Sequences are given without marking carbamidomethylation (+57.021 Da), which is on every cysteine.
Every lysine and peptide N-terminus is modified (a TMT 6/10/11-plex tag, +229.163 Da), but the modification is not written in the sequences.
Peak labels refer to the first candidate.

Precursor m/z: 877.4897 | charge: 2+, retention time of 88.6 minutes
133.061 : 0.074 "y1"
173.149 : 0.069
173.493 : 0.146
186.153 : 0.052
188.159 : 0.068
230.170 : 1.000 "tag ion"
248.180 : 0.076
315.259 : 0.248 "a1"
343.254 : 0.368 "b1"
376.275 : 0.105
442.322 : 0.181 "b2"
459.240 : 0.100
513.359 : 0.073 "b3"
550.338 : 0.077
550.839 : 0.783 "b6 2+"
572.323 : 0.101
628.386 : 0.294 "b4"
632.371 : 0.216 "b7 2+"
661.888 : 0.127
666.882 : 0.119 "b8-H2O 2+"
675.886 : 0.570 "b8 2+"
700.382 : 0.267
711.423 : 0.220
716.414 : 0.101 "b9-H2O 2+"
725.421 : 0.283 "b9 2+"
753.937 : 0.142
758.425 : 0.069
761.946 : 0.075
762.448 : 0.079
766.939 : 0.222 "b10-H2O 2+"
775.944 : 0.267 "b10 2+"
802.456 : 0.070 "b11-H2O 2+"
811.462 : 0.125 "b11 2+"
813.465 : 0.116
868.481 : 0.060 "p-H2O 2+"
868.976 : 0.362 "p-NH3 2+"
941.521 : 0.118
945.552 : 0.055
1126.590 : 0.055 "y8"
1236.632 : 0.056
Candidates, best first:
1) IVADKDYSVTAN (confidence 99%)
Molecular formula: C72[13C]8H130N16[15N]2O25 | Calculated mass: 1752.9664 Da | Precursor mass error: -0.9 ppm | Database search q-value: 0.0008 | Measured neutral mass: 1752.965 Da | Termini: one end was not made by the enzyme | Order not shown by the fragments: K5-D6

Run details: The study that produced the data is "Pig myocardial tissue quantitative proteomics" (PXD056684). Sample: Sus scrofa domesticus. Recorded for this sample: strain: Large White; material: myocardial tissue. Peptides were generated by digestion with trypsin. Acquisition details: instrument Orbitrap Fusion, fragmentation HCD.